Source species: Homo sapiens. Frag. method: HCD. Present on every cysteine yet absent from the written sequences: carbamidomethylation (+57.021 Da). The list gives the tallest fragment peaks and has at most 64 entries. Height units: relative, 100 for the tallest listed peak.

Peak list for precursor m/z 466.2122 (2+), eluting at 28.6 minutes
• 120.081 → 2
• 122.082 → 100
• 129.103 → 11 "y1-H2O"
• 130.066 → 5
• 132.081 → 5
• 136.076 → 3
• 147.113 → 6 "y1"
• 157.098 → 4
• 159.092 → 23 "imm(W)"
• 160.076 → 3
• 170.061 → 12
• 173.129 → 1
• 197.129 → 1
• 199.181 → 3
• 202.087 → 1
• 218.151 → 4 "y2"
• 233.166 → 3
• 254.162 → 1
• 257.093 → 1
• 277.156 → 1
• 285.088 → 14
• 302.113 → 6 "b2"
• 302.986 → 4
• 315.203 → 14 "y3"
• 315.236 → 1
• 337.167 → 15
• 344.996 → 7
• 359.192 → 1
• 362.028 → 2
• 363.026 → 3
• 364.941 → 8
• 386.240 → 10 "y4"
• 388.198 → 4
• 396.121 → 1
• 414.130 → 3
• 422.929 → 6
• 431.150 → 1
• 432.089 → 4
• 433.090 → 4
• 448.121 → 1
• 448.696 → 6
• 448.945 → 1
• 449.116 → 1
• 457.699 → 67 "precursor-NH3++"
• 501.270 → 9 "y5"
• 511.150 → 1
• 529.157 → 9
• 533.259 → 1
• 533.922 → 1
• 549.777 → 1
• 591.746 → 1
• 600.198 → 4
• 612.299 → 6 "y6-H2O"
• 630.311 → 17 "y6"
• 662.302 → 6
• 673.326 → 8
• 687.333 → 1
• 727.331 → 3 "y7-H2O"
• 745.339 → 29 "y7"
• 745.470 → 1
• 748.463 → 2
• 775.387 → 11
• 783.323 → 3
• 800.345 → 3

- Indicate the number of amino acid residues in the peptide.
  8 amino acid residues.

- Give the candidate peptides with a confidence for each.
  * WDEDAPAK, 0.99

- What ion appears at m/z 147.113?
  m/z 147.113 corresponds to y1, i.e. the last residue (K), charge 1+.

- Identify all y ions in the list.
  y1, y2, y3, y4, y5, y6 and y7.

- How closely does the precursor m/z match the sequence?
  Error +1.6 ppm vs. calculated m/z 466.2114.

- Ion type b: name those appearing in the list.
  b2.